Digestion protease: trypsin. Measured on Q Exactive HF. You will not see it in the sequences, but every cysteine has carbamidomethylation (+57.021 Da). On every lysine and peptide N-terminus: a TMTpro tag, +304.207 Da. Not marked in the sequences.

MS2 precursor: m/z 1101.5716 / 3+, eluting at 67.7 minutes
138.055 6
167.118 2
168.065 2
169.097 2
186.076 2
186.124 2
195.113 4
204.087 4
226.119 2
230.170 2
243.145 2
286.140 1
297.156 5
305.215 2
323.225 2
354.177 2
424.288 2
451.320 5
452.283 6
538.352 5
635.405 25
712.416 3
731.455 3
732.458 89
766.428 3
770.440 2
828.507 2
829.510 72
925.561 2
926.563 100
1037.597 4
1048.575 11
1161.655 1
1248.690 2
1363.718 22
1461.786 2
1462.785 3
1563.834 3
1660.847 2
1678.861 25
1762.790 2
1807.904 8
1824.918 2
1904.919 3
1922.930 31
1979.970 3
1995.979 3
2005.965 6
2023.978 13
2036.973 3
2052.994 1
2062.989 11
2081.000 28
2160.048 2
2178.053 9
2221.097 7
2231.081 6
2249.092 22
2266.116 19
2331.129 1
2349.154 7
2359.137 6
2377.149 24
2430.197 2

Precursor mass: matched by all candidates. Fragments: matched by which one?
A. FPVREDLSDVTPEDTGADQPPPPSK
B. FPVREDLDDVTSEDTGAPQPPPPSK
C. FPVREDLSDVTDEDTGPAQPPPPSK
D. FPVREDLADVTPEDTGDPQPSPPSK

Option C. b and y ions with a match: 18 for A, 16 for B, 21 for C and 7 for D.

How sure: 99%
Fragment assignments:
m/z 167.118: int(PP-CO)
m/z 169.097: int(PA)
m/z 195.113: int(PP)
m/z 226.119: int(QP)
m/z 297.156: int(PAQ)
m/z 305.215: cleaved tag
m/z 354.177: int(GPAQ)
m/z 424.288: a1
m/z 451.320: y1
m/z 452.283: b1
m/z 538.352: y2
m/z 635.405: y3
m/z 732.458: y4
m/z 829.510: y5
m/z 926.563: y6
m/z 1037.597: y7-NH3
m/z 1048.575: b6
m/z 1161.655: b7
m/z 1248.690: b8
m/z 1363.718: b9
m/z 1462.785: b10
m/z 1563.834: b11
m/z 1660.847: b12-H2O
m/z 1678.861: b12
m/z 1807.904: b13
m/z 1904.919: b14-H2O
m/z 1922.930: b14
m/z 1995.979: a15
m/z 2005.965: b15-H2O
m/z 2023.978: b15
m/z 2052.994: a16
m/z 2062.989: b16-H2O
m/z 2081.000: b16
m/z 2160.048: b17-H2O
m/z 2178.053: b17
m/z 2221.097: a18
m/z 2231.081: b18-H2O
m/z 2249.092: b18
m/z 2349.154: a19
m/z 2359.137: b19-H2O
m/z 2377.149: b19